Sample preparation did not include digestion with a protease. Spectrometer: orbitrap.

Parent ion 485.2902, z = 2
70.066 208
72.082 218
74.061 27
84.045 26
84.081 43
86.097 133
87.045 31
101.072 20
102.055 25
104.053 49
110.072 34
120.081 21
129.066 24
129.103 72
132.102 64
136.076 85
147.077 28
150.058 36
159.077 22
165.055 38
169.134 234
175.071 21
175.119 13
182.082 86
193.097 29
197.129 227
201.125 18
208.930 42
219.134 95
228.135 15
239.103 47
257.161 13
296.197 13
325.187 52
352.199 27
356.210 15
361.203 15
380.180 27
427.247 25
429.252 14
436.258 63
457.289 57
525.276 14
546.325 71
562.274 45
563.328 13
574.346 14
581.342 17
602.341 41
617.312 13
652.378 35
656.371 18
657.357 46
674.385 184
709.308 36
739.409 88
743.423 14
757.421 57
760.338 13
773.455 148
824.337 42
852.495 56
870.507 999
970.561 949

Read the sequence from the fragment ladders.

The precursor has m/z 485.2902 and charge 2+, which gives a neutral mass of 968.566 Da.

From a start of water plus a proton (19.018), the y ions read from the C-terminal end:
y1 132.102: +113.084 = L/I
y2 219.134: +87.032 = S
y? 546.325: +327.191 = a gap (residues unknown)
y? 674.385: +128.060 = Q
y? 773.455: +99.070 = V
y? 870.507: +97.052 = P
Between the last y ion and the whole peptide (MH+): 99.07 = V

b ions in order from the N-terminus, measured from a proton (1.007):
b2 197.129: +196.122 = a gap (could be P + V, in either order)
b3 296.197: +99.068 = V

Reading, N- to C-terminus: VPVQ[gap 327.191]SL (unresolved stretches are given as masses). Read L as L or I.

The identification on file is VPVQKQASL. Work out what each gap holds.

- KQA: calculated 327.191, observed 327.191
The whole peptide comes to 968.565 Da, against 968.566 measured.

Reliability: 99%
Fragment assignments:
| m/z | ion |
|---|---|
| 870.507 | y8 |
| 169.134 | a2 |
| 197.129 | b2 |
| 72.082 | immonium V |
| 70.066 | immonium P |
| 674.385 | y6 |
| 773.455 | y7 |
| 86.097 | immonium L/I |
| 219.134 | y2 |
| 546.325 | y5 |
| 132.102 | y1 |
| 852.495 | y8-H2O |
| 325.187 | internal-PVQ |
| 657.357 | y6-NH3 |
| 84.081 | immonium K-NH3 |
| 652.378 | internal-PVQKQA |
| 84.045 | immonium Q-NH3 |
| 427.247 | y8-NH3 2+ |
| 159.077 | internal-AS |
| 101.072 | immonium Q |
| 201.125 | y2-H2O |
| 656.371 | y6-H2O |
| 581.342 | internal-PVQKQ |
| 228.135 | internal-VQ |
| 257.161 | internal-QK |
| 296.197 | b3 |